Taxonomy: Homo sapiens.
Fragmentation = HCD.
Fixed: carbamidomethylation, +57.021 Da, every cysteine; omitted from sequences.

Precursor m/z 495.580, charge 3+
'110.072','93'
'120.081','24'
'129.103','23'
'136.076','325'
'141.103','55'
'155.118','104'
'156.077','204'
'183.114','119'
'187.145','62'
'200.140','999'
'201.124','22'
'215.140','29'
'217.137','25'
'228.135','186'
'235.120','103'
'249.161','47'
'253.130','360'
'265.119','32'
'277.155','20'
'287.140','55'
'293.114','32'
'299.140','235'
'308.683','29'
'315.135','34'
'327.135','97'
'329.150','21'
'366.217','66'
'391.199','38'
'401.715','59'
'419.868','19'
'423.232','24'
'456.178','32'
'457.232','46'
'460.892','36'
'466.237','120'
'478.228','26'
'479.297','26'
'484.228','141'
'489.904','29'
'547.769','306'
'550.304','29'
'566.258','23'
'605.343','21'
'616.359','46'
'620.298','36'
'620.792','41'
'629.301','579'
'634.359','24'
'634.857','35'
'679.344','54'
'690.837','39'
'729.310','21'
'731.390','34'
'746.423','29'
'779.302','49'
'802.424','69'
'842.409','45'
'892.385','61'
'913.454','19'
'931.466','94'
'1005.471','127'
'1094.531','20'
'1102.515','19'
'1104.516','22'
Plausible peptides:
1) NIYYEADHILPH (99%)
PTMs: none | Share of listed intensity explained: 75% | Source protein: Integrin alpha-9 (ITGA9, Q13797) | Residues: 148-159 | Protein's organism: Homo sapiens | Observed mass: 1483.718 Da | Order taken from the database: N1-I2
What each peak is: 156.08 is y(1), 253.13 is y(2), 366.22 is y(3), 479.30 is y(4), 616.36 is y(5), 308.68 is y(5)^2, 731.39 is y(6), 802.42 is y(7), 401.72 is y(7)^2, 931.47 is y(8), 466.24 is y(8)^2, 1094.53 is y(9), 547.77 is y(9)^2, 629.30 is y(10)^2, 419.87 is y(10)^3, 228.14 is b(2), 391.20 is b(3), 235.12 is y(2)-H2O, 913.45 is y(8)-H2O, 457.23 is y(8)-H2O^2, 620.30 is y(10)-H2O^2, 200.14 is a(2), 489.90 is precursor-NH3^3, 249.16 is int IY-CO, 265.12 is int YE-CO, 277.16 is int IY, 293.11 is int YE, 299.14 is int YY-CO, 327.14 is int YY, 456.18 is int YYE, 110.07 is imm(H), 136.08 is imm(Y)